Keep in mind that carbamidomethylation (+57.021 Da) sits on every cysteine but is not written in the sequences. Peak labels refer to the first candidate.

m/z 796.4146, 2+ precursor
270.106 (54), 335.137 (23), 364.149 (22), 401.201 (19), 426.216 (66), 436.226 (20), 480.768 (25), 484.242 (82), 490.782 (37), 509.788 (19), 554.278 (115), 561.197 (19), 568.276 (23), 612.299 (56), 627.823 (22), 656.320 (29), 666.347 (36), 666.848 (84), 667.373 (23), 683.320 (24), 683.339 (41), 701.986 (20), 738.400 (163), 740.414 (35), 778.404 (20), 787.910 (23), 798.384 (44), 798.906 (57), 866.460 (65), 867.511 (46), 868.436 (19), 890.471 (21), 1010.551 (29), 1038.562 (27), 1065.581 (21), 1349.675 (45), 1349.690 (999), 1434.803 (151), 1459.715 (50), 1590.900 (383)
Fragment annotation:
1349.690	y12
738.400	y6
554.278	y4
484.242	int. PGDTL
426.216	y3
866.460	y7
612.299	int. PGDTLQ
270.106	int. PGD
666.347	y12-H2O 2+
Peptide matches: {"LEPGDTLQAIQNHR": "85%"}
Monoisotopic mass: 1590.8114 Da | Error: +2.0 ppm | Share of listed intensity explained: 54% | Bonds covered: 5 of 13 | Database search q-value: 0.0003 | Neutral mass: 1590.815 Da | Order not fixed by the main ion series: L1-E2, P3-L7, A9-I10, N12-R14

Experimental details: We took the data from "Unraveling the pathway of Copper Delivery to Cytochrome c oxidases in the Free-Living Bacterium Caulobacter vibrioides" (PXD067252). Species sampled: Caulobacter vibrioides NA1000. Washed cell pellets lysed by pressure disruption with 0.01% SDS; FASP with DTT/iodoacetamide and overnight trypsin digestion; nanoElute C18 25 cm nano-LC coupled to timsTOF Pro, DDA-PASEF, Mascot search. Experimental condition: strain: NA1000; material: whole cells. The proteins were cleaved with trypsin. The instrument in this experiment was timsTOF Pro.